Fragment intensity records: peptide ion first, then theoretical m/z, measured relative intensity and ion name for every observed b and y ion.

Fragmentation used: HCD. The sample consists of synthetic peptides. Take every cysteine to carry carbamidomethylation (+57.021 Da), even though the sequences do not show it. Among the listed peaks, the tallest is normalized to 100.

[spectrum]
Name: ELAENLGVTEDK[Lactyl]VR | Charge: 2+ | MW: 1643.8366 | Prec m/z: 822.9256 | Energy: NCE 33
ProductMz,Abund,Ion
1402.717,100,y12
1202.638,49,y10
175.119,49,y1
1331.680,32,y11
819.421,21,y6
718.373,13,y5
314.171,7,b3
243.134,6,b2

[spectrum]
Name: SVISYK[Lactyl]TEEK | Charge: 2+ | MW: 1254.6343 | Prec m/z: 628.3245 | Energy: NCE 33
ProductMz,Abund,Ion
187.108,100,b2
1069.541,64,y8
869.425,52,y6
506.246,38,y4
706.362,35,y5
147.113,27,y1
276.155,13,y2
300.192,9,b3
387.224,8,b4
405.198,7,y3

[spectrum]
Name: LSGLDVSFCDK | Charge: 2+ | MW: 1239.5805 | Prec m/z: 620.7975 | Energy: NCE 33
ProductMz,Abund,Ion
870.366,100,y7
983.450,64,y8
258.145,56,b3
755.339,41,y6
147.113,20,y1
1094.482,10,b10
201.123,3,b2
1040.472,2,y9
371.229,2,b4
486.256,2,b5
492.229,1,y8 2+

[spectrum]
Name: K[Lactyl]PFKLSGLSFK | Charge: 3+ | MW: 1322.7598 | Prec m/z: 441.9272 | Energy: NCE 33
ProductMz,Abund,Ion
147.113,100,y1
573.340,85,b4
638.351,71,y6
551.319,55,y5
381.213,53,y3
294.181,39,y2
445.245,34,b3
494.297,16,y4
287.173,12,b4 2+
751.435,10,y7
686.424,7,b5